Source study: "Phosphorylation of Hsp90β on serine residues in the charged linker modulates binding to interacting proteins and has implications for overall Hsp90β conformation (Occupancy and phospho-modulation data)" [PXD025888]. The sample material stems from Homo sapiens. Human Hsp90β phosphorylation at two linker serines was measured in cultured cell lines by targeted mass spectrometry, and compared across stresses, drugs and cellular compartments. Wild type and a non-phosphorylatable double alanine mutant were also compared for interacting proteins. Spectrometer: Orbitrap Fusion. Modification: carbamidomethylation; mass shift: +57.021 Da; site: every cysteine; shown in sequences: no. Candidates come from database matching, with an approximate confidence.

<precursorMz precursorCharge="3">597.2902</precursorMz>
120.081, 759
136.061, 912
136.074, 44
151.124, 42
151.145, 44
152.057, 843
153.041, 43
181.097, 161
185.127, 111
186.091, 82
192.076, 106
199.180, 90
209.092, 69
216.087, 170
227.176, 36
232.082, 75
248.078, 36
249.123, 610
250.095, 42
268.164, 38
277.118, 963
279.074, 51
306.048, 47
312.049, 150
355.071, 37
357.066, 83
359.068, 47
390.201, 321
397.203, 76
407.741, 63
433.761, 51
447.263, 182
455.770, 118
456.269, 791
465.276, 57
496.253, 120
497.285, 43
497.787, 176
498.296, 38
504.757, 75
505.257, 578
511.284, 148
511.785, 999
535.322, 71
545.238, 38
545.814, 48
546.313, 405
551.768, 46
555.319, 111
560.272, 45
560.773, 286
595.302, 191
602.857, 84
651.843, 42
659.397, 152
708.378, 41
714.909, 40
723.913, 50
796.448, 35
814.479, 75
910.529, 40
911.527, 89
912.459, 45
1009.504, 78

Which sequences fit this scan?
FELLPT[Phospho]PPLS[Phospho]PSR[Label:13C(6)15N(4)]R[Label:13C(6)15N(4)] [high]

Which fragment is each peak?
120.081 = imm. F | 185.127 = y(1) | 199.180 = int LL-CO | 227.176 = int LL | 249.123 = a(2) | 268.164 = y(4)^2+ | 277.118 = b(2) | 279.074 = int PT[Phospho] | 390.201 = b(3) | 407.741 = y(7)-H3PO4^2+ | 456.269 = y(8)-H3PO4^2+ | 496.253 = y(8)-H2O^2+ | 505.257 = y(8)^2+ | 535.322 = y(4) | 595.302 = y(10)-H3PO4^2+ | 651.843 = y(11)-H3PO4^2+ | 814.479 = y(7)-H3PO4 | 911.527 = y(8)-H3PO4 | 912.459 = y(7) | 1009.504 = y(8)

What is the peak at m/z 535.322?
Ion: y(4). m/z: 535.322. Corresponds to the last 4 residues (PSRR), charge 1+.

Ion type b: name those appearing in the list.
b2 and b3.

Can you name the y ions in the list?
y1, y4, y7 and y8.